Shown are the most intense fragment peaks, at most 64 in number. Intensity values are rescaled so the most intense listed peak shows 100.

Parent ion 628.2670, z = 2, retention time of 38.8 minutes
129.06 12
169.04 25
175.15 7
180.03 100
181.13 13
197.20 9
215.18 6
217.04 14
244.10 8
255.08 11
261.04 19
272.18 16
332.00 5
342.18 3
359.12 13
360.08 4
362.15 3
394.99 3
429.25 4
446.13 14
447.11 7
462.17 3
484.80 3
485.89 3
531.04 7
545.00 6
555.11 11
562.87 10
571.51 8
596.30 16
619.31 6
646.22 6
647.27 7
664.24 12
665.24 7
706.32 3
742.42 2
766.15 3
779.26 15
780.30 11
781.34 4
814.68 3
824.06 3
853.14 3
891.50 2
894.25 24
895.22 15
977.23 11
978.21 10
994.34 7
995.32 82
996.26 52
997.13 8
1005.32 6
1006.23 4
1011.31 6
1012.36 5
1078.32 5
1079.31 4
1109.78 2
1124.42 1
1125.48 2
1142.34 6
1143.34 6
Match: LM(ox)TDDW(diox)SSPR - 0.90
Elemental formula: C51H78N14O21S | Precursor neutral mass: 1254.519 Da
Peak identities: y1 at 175.15, y2 at 272.18, y3 at 359.12, y4 at 446.13, y5 at 664.24, y6 at 779.26, y7 at 894.25, y8 at 995.32, y9 at 1142.34, b2 at 261.04, b3 at 362.15, y2-NH3 at 255.08, y3-NH3 at 342.18, y5-H2O at 646.22, y5-NH3 at 647.27, y8-H2O at 977.23, y9-H2O at 1124.42, y9-NH3 at 1125.48, y9-H2O^2 at 562.87, p-H2O^2 at 619.31, y3 13C at 360.08, y5 13C at 665.24, y7 13C at 895.22, y8 13C at 996.26

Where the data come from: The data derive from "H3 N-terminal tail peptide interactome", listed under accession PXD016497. The analysed material came from Xenopus laevis. Sample details: material: egg extract; extract: biotinylated H3.3 N-terminal tail peptide pull-down, streptavidin beads. Cleavage enzyme: trypsin. MS2 spectra: HCD, acquired on Orbitrap Fusion. Fragment tolerance: 0.5 m/z.